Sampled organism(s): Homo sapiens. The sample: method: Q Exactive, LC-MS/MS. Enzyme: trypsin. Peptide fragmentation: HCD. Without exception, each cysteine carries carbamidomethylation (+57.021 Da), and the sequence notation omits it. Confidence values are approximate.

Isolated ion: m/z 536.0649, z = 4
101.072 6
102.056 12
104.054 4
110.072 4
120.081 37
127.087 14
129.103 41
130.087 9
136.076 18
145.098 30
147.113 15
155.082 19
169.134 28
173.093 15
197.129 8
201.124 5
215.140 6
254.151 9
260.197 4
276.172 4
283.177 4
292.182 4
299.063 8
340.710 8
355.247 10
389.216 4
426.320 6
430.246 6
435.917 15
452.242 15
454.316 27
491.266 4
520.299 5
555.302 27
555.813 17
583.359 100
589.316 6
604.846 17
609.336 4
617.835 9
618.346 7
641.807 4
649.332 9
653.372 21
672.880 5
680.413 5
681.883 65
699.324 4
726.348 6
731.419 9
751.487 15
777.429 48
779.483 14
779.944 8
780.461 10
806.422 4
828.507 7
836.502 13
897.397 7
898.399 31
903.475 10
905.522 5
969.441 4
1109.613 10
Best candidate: RVVVEPVGPVGFKPETFRK
Probability correct: 99%
Alternatives: nothing close
Modifications: none
Chemical formula: C100H161N27O25
Calculated mass: 2140.2157 Da
Bonds covered: 12 of 18
Measured neutral mass: 2140.230 Da
Ion assignments:
imm. E: 102.056
imm. F: 120.081
int. GP-CO: 127.087
y1-H2O+: 129.103
y1-NH3+: 130.087
y1+: 147.113
int. GP: 155.082
int. PV-CO: 169.134
int. PV: 197.129
int. PVG: 254.151
y4++: 276.172
b5-H2O++: 283.177
b5++: 292.182
b6++: 340.710
b3+: 355.247
y6++: 389.216
a4+: 426.320
int. GFKP: 430.246
y11+++: 435.917
b4+: 454.316
y14+++: 520.299
b5+: 583.359
y10++: 604.846
y11++: 653.372
y12-H2O++: 672.880
b6+: 680.413
y12++: 681.883
a7+: 751.487
y6+: 777.429
b7+: 779.483
y14++: 779.944
b8+: 836.502
y7+: 905.522
y9+: 1109.613